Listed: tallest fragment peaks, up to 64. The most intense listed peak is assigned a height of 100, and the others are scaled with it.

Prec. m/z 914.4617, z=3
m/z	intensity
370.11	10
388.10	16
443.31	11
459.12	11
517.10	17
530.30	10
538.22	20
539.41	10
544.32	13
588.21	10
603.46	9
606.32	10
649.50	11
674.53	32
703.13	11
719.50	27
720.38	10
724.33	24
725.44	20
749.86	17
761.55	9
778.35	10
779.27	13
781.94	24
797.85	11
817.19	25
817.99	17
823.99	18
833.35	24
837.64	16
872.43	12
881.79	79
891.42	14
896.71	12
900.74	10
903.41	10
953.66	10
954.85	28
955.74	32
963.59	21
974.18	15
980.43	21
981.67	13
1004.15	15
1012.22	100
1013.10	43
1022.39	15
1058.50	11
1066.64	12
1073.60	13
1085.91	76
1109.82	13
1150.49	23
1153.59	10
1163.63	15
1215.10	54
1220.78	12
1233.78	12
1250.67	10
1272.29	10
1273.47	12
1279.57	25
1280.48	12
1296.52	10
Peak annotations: 725.44 -> y6 | 1066.64 -> y9 +IEV | 1250.67 -> y11 +AL | 674.53 -> y12++ +P | 817.19 -> y15++ +ADV | 881.79 -> y16++ +E | 1012.22 -> y18++ +NF | 1085.91 -> y19++ +F | 1215.10 -> y21++ +EE | 443.31 -> b4 | 833.35 -> b7 +EFN | 980.43 -> b8 +F | 1073.60 -> b19++ | 724.33 -> y19+++ or y13++
Peptide call: AIEEEFNFEADVPALIEVEQHALK
Confidence: confident, 99%
PTMs: none | Chemical formula: C124H189N29O41 | Theoretical neutral mass: 2740.3596 Da | Mass error: +1.3 ppm | Observed mass: 2740.363 Da | Stretches of unproven order: A1-E3, A10-V12, A14-L15, I16-V18, Q20-K24

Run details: The sample originates from Cutibacterium granulosum DSM 20700. Proteolysis: trypsin. The instrument was Orbitrap Fusion Lumos, and the fragmentation method was CID. Fragment m/z values are accurate only to about 0.5.